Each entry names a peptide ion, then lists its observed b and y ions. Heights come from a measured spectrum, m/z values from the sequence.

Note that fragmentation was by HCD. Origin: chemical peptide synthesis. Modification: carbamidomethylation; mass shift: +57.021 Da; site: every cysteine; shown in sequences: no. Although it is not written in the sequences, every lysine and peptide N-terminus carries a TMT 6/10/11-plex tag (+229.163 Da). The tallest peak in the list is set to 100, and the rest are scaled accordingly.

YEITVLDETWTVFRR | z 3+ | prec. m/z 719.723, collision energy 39
175.119=97 <y1>
289.182=4 <y4²⁺>
331.220=5 <y2>
339.706=9 <y5²⁺>
393.234=22 <b1>
432.746=19 <y6²⁺>
478.288=8 <y3>
483.269=37 <y7²⁺>
522.276=55 <b2>
547.791=100 <y8²⁺>
577.357=11 <y4>
605.304=9 <y9²⁺>
635.360=42 <b3>
661.846=5 <y10²⁺>
678.405=18 <y5>
711.380=10 <y11²⁺>
736.408=81 <b4>
761.904=5 <y12²⁺>
818.446=20 <y13²⁺>
835.476=58 <b5>
864.484=8 <y6>
882.968=9 <y14²⁺>
948.560=22 <b6>
965.532=8 <y7>
992.025=12 <b14²⁺>
1063.587=31 <b7>
1094.574=6 <y8>
1209.601=3 <y9>
1293.678=5 <b9>

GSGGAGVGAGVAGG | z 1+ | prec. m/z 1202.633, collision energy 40
133.061=1 <y2>
204.098=3 <y3>
287.192=23 <b1>
374.224=21 <b2>
431.245=22 <b3>
488.267=49 <b4>
559.304=54 <b5>
616.325=100 <b6>
715.394=34 <b7>
772.415=47 <b8>
843.452=25 <b9>
900.474=24 <b10>
999.542=4 <b11>

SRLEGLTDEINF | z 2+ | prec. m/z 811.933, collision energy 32
166.086=5 <y1>
280.129=12 <y2>
443.271=2 <b6²⁺>
473.303=2 <b2>
493.795=3 <b7²⁺>
551.309=83 <b8²⁺>
615.830=100 <b9²⁺>
672.372=44 <b10²⁺>
715.430=12 <b4>
729.393=67 <b11²⁺>
885.536=3 <b6>
986.583=2 <b7>
1101.610=15 <b8>
1230.653=30 <b9>
1343.737=11 <b10>
1457.780=2 <b11>

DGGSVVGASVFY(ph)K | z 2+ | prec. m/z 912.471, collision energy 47
345.197=70 <b1>
376.276=78 <y1>
402.219=14 <b2>
459.240=29 <b3>
546.272=100 <b4>
619.305=10 <y2>
645.341=56 <b5>
744.409=24 <b6>
766.374=9 <y3>
801.430=32 <b7>
872.468=16 <b8>
959.500=9 <b9>
1058.568=4 <b10>

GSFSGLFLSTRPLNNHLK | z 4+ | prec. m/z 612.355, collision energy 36
287.192=1 <b1>
313.713=14 <y3²⁺>
370.734=2 <y4²⁺>
374.224=5 <b2>
376.276=100 <y1>
489.360=76 <y2>
507.974=3 <y11³⁺>
521.292=8 <b3>
532.824=10 <y7²⁺>
556.996=10 <y12³⁺>
626.419=12 <y3>
661.399=13 <y9²⁺>
665.346=80 <b5>
691.885=7 <b11²⁺>
704.915=66 <y10²⁺>
761.457=48 <y11²⁺>
778.430=58 <b6>
796.954=6 <b13²⁺>
834.991=41 <y12²⁺>
853.975=19 <b14²⁺>
910.996=62 <b15²⁺>
920.044=5 <y14²⁺>
925.498=23 <b7>
963.560=6 <y15²⁺>
979.526=5 <b16²⁺>
1064.641=9 <y7>

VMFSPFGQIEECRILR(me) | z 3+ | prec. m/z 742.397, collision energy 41
189.135=100 <y1>
286.206=2 <y4²⁺>
302.219=10 <y2>
329.239=65 <b1>
366.221=21 <y5²⁺>
415.303=12 <y3>
430.742=11 <y6²⁺>
460.279=57 <b2>
607.348=47 <b3>
644.346=5 <y10²⁺>
694.380=77 <b4>
731.435=4 <y5>
766.406=8 <y12²⁺>
809.922=6 <y13²⁺>
860.477=2 <y6>
883.456=3 <y14²⁺>
938.501=6 <b6>
948.977=5 <y15²⁺>
995.522=8 <b7>
1123.581=6 <b8>

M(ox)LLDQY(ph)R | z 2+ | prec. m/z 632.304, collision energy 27
175.119=21 <y1>
377.206=17 <b1>
418.149=2 <y2>
490.290=10 <b2>
546.207=100 <y3>
603.374=18 <b3>
661.234=14 <y4>
718.401=54 <b4>
774.318=12 <y5>
846.459=9 <b5>
887.402=16 <y6>
1089.489=8 <b6>

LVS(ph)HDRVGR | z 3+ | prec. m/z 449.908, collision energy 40
175.119=53 <y1>
232.140=24 <y2>
244.159=100 <y4²⁺>
301.672=14 <y5²⁺>
331.209=55 <y3>
343.254=59 <b1>
370.202=21 <y6²⁺>
373.694=4 <b4²⁺>
442.323=30 <b2>
487.310=15 <y4>

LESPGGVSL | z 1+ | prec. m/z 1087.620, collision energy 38
219.134=6 <y2>
343.254=50 <b1>
472.297=100 <b2>
529.298=16 <y6>
559.329=62 <b3>
616.330=3 <y7>
656.382=3 <b4>
713.403=13 <b5>
770.425=34 <b6>
869.493=13 <b7>
956.525=7 <b8>